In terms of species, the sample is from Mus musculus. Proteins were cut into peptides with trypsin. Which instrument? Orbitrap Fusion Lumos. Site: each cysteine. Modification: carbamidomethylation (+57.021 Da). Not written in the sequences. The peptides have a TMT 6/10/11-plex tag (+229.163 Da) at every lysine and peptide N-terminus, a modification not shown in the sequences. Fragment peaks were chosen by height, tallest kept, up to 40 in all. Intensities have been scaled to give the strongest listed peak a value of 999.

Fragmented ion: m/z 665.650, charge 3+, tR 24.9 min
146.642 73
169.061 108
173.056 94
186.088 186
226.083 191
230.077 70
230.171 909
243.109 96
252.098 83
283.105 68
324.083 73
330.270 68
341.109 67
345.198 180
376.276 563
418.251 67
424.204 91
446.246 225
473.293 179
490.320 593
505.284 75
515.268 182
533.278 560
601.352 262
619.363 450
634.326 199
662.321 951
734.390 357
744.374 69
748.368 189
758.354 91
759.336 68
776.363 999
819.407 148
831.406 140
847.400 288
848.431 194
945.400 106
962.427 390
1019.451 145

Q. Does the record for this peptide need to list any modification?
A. The answer is no.

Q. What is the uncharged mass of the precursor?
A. 1993.928 Da, from (m/z − 1.00728) × 3.

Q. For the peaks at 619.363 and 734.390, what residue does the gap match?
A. The match is aspartate (D): gap 115.027, residue mass 115.027.

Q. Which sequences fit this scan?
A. DTSENADGQNDENK
Match confidence: almost certain
Competing matches: none

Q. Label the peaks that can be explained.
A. 376.28 (y1+); 490.32 (y2+); 619.36 (y3+); 734.39 (y4+); 848.43 (y5+); 345.20 (b1+); 446.25 (b2+); 533.28 (b3+); 662.32 (b4+); 776.36 (b5+); 847.40 (b6+); 962.43 (b7+); 1019.45 (b8+); 473.29 (y2-NH3+); 601.35 (y3-H2O+); 831.41 (y5-NH3+); 515.27 (b3-H2O+); 758.35 (b5-H2O+); 759.34 (b5-NH3+); 945.40 (b7-NH3+); 418.25 (a2+); 505.28 (a3+); 634.33 (a4+); 748.37 (a5+); 819.41 (a6+); 173.06 (DG internal); 186.09 (NA internal); 230.08 (ND internal); 243.11 (QN internal); 230.17 (tag ion)